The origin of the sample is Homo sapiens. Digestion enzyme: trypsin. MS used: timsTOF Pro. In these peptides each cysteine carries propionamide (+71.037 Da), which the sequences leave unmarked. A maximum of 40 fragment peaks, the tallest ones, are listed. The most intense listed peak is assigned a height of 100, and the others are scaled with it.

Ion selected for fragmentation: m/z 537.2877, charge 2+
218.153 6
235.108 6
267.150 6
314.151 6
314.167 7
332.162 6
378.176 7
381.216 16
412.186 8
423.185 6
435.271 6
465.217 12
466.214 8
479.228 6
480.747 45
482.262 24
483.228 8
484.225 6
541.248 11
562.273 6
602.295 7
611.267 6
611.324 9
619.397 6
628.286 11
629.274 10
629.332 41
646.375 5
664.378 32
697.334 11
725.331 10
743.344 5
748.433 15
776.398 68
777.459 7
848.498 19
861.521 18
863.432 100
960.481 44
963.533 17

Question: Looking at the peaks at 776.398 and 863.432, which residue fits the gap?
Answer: The step is 87.034; serine (S) has residue mass 87.032 and matches it.

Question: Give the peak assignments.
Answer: {"y2": 218.15, "y3": 381.22, "y4": 482.26, "y5": 629.33, "y6": 776.40, "y7": 863.43, "y8": 960.48, "y8²⁺": 480.75, "y5-H2O": 611.32, "internal SF": 235.11, "internal PSF-H2O": 314.15, "internal PSF": 332.16, "internal FTY": 412.19, "internal PSFF": 479.23, "internal SFFT": 483.23, "internal PSFFTY": 743.34}

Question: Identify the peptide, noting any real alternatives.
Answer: LPSFFTYAK [0.99]

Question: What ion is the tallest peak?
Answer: For m/z 863.432, the assignment is y7: the last 7 residues (SFFTYAK), charge 1+.

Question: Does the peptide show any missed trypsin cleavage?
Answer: No missed cleavages.

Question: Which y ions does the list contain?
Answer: y2, y3, y4, y5, y6, y7 and y8.

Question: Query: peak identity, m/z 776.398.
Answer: The ion y6 gives the peak at m/z 776.398; it corresponds to the last 6 residues (FFTYAK), charge 1+.